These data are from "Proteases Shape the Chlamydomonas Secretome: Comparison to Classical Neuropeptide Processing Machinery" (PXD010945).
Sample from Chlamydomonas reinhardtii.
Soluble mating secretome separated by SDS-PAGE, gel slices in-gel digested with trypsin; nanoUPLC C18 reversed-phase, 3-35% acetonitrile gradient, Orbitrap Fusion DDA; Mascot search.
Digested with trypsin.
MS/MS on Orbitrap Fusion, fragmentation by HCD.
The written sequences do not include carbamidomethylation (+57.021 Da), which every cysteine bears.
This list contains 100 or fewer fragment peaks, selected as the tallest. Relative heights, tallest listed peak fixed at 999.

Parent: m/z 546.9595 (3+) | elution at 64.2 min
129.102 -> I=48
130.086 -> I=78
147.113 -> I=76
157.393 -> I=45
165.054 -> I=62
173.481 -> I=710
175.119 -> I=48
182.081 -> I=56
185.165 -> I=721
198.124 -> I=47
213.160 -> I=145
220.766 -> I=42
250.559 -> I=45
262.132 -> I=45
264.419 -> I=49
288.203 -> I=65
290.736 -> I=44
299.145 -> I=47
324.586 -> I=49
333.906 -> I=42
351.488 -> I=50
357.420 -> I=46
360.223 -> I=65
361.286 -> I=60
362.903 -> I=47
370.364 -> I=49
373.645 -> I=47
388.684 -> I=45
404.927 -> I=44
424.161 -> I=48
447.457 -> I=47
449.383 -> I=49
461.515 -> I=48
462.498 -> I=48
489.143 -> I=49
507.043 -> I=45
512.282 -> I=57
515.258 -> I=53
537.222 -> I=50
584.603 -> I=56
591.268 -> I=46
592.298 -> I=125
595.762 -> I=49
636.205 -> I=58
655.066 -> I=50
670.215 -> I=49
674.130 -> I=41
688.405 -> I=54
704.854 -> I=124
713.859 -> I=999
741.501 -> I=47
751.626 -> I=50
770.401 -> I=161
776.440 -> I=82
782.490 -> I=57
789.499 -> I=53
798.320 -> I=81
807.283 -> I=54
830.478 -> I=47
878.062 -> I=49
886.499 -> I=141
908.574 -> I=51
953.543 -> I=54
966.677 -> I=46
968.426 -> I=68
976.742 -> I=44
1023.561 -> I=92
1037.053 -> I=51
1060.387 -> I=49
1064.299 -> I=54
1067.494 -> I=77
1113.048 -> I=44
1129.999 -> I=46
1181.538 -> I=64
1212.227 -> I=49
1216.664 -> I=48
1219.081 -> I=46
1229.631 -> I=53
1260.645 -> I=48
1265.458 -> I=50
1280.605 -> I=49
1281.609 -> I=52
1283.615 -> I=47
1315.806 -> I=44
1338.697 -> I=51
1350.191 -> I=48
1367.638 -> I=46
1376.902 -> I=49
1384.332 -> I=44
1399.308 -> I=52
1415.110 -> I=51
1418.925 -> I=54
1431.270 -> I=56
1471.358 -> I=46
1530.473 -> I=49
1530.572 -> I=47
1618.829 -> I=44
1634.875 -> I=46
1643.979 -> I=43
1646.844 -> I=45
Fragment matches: 147.11 y1 +K, 360.22 y3 +NV, 886.50 y9, 1023.56 y10 +H, 512.28 y10++, 592.30 y11++ +C, 713.86 y14++ +GSV, 770.40 y15++ +I, 213.16 b2 +VI, 1067.49 b11, 129.10 y1-H2O, 130.09 y1-NH3, 704.85 y14-H2O++, 185.17 a2
Proposed peptide: VIGSVCHGAEGLVNVK
Probability: 99%
Modifications: only the fixed ones | Chemical formula: C70H119N21O22S | Calculated monoisotopic mass: 1637.8559 Da | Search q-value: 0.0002